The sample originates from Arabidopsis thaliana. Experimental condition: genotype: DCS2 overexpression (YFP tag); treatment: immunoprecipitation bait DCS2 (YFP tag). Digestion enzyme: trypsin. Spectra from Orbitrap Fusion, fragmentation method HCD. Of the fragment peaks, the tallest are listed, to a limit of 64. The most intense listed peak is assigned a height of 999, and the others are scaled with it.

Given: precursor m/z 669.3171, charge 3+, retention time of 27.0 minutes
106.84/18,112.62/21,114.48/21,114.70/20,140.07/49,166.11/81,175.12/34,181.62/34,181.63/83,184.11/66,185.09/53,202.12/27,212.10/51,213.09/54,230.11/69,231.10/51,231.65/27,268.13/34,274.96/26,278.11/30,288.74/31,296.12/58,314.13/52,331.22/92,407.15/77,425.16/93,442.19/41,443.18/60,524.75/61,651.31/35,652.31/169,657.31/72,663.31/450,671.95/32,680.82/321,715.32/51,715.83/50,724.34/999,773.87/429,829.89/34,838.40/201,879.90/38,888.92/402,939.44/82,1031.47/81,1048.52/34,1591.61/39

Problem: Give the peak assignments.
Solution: 166.11: y2(2+) | 175.12: y1 | 185.09: internal PS | 202.12: a2 | 212.10: b2-H2O | 213.09: b2-NH3 | 230.11: b2 | 231.10: internal TE | 314.13: b3-NH3 | 331.22: y2 | 442.19: b4-H2O | 443.18: b4-NH3 | 524.75: y9(2+) | 652.31: y12(2+) | 663.31: parent-H2O(3+) | 680.82: y13(2+) | 715.83: y14-NH3(2+) | 724.34: y14(2+) | 773.87: y15(2+) | 829.89: y16-NH3(2+) | 838.40: y16(2+) | 879.90: y17-H2O(2+) | 888.92: y17(2+) | 939.44: y18(2+) | 1031.47: y9-NH3

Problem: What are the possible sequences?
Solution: {"QTTEVSGPSAPTSSETDRR": "99%"}